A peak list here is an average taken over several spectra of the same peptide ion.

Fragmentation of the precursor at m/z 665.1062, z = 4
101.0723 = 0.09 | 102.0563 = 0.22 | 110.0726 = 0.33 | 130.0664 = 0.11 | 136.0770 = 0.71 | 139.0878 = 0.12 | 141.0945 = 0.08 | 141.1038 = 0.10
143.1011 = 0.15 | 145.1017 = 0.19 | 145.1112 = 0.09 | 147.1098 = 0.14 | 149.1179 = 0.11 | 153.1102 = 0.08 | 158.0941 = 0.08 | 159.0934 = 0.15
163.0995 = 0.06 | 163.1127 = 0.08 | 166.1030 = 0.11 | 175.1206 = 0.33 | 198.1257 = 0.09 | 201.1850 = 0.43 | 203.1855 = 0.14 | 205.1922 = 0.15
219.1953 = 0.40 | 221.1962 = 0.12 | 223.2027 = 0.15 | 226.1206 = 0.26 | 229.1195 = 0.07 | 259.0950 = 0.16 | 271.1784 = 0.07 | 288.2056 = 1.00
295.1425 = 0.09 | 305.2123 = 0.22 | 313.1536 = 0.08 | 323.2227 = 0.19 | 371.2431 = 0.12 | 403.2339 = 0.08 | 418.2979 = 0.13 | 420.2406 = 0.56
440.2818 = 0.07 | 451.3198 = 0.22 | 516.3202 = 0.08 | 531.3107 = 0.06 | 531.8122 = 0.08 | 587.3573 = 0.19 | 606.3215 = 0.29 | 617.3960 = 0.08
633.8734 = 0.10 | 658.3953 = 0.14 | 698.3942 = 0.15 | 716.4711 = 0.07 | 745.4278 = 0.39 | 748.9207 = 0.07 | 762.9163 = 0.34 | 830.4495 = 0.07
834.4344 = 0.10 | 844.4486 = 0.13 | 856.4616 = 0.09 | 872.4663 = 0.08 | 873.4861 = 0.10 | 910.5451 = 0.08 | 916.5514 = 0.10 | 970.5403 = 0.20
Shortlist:
1. [+304.2054]-N[+0.9840]WIDK[+304.2054]EEYPQSAAIDLR 0.99
Modifications: an iTRAQ 8-plex tag on the N-terminus, deamidation on N1 and an iTRAQ 8-plex tag on K5 | Chemical formula: C105[13C]14H185N29[15N]2O37 | Theoretical neutral mass: 2656.3958 Da | Intensity explained: 59% | Residues the ladder does not order: I3-D4
Fragment annotation: [(101.0723, "imm. Q"), (102.0563, "imm. E"), (136.0770, "imm. Y"), (158.0941, "y1-NH3"), (159.0934, "imm. W"), (175.1206, "y1"), (198.1257, "int PQ-CO"), (226.1206, "int PQ"), (229.1195, "int ID"), (259.0950, "int EE"), (271.1784, "y2-NH3"), (288.2056, "y2"), (295.1425, "int PQS-H2O"), (305.2123, "whole tag"), (313.1536, "int PQS"), (403.2339, "y3"), (420.2406, "b1"), (516.3202, "y4"), (587.3573, "y5"), (606.3215, "b2"), (633.8734, "b5++"), (658.3953, "y6"), (698.3942, "b6++"), (745.4278, "y7"), (762.9163, "b7++"), (834.4344, "b4"), (844.4486, "b8++"), (856.4616, "y8-NH3"), (873.4861, "y8"), (970.5403, "y9")]

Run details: Sample: Escherichia coli. Fragmentation method: HCD.